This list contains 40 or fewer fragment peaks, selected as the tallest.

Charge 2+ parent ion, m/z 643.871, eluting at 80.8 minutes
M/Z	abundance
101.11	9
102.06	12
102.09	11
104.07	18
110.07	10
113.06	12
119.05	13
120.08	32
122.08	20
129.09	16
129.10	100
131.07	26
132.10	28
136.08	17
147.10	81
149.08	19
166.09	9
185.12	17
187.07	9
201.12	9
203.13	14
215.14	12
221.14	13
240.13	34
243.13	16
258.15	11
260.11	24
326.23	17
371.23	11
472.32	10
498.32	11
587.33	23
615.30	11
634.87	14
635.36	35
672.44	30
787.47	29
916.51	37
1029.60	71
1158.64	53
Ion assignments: 101.11 a1; 102.06 immonium E; 132.10 y1; 201.12 SL internal; 215.14 EL-CO internal; 240.13 b2-H2O; 243.13 EL internal; 258.15 b2; 371.23 b3; 472.32 y4; 615.30 b5; 634.87 precursor-H2O++; 635.36 precursor-NH3++; 672.44 y6; 787.47 y7; 916.51 y8; 1029.60 y9; 1158.64 y10
Top hit: KELEDSLLARL
Posterior probability: 0.99
Modifications: none
Backbone bonds with an ion: 7 of 10
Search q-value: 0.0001
From protein: Dynein axonemal heavy chain 17 (DNAH17, Q9UFH2)
Order taken from the database: S6-L7, L8-R10

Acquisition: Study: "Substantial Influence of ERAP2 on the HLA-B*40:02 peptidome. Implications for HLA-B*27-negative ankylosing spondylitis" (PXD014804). Origin (species): Homo sapiens. Sample details: strain: HMy2.C1R transfected with HLA-B*40:02; material: B lymphoblastoid cells; extract: HLA class I-bound peptides (W6/32 immunoaffinity, acid elution). Sample preparation did not include digestion with a protease. Note that the data were acquired on Q Exactive with HCD fragmentation.